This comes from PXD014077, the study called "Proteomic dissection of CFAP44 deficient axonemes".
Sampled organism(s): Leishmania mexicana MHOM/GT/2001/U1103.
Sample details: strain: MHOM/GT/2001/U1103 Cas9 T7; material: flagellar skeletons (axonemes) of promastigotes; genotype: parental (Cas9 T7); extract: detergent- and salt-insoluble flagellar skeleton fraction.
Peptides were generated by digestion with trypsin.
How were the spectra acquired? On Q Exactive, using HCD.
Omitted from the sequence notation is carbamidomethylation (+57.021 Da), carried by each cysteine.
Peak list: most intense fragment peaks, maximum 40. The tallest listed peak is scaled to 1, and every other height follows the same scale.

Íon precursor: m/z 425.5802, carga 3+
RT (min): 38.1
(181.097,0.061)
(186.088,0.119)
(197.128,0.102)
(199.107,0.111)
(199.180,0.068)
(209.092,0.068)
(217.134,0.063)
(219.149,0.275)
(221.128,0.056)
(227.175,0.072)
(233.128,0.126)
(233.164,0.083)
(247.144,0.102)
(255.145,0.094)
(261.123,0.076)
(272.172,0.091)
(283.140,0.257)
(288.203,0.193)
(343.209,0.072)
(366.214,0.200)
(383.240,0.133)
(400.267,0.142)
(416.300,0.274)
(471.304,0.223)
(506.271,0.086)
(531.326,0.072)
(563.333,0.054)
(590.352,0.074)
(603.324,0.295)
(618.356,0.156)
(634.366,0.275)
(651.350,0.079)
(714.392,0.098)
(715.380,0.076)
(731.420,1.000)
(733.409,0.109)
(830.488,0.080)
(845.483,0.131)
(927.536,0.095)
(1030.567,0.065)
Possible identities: {"VFTPVPYAPRK": 0.99}
Modifications: none | Chemical formula: C62H95N15O14 | Matched intensity: 53% | Bonds covered: 7 of 10 | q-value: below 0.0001 | Protein: Dynein heavy chain (LMXM_33_3880, E9B5I1) | Position in protein: 1520-1530 | Neutral mass: 1273.719 Da | Order taken from the database: V1-F2, P9-K11
Ions assigned:
- 181.097: int(TP-H2O)
- 197.128: int(PV)
- 199.107: int(TP)
- 219.149: a2+
- 233.128: int(PY-CO)
- 247.144: b2+
- 261.123: int(PY)
- 366.214: y6++
- 383.240: y3-NH3+
- 400.267: y3+
- 471.304: y4+
- 634.366: y5+
- 714.392: y6-NH3+
- 731.420: y6+
- 830.488: y7+
- 927.536: y8+
Probable second peptide in the scan: FPGQLNSDLRK [z=3] - y3+ 416.300, y4+ 531.326, y5+ 618.356, y7+ 845.483, y9+ 1030.567